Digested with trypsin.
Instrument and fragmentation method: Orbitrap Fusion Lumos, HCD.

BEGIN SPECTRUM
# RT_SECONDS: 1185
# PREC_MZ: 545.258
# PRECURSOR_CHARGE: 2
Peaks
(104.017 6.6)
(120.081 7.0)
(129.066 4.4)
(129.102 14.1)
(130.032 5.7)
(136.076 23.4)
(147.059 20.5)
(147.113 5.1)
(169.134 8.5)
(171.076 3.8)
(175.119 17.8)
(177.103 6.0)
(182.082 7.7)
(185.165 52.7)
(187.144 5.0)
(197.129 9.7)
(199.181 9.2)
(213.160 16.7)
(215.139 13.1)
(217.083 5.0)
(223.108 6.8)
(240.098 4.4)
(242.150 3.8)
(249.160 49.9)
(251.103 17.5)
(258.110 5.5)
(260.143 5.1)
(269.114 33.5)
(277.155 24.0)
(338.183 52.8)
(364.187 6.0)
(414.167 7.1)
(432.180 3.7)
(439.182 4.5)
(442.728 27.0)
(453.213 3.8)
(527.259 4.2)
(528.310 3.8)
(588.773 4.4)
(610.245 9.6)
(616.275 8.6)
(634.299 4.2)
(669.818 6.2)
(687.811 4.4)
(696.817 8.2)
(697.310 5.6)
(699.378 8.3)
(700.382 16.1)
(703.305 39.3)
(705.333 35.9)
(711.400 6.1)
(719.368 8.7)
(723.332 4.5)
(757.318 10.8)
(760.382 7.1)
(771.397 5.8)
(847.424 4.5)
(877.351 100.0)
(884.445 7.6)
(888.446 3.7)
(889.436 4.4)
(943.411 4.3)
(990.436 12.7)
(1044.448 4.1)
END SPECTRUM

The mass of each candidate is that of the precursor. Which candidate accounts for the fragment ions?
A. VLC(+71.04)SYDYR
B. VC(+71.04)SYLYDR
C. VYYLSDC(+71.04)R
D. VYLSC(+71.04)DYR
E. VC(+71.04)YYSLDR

The peptide is VLC(+71.04)SYDYR (A). For the b and y ions, the match counts are 9 for A, 3 for B, 2 for C, 4 for D and 2 for E.

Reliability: very likely, 90%
Marked peaks: 175.119 [y1], 338.183 [y2], 453.213 [y3], 616.275 [y4], 703.305 [y5], 877.351 [y6], 439.182 [y6++], 990.436 [y7], 213.160 [b2], 185.165 [a2], 136.076 [Y immonium]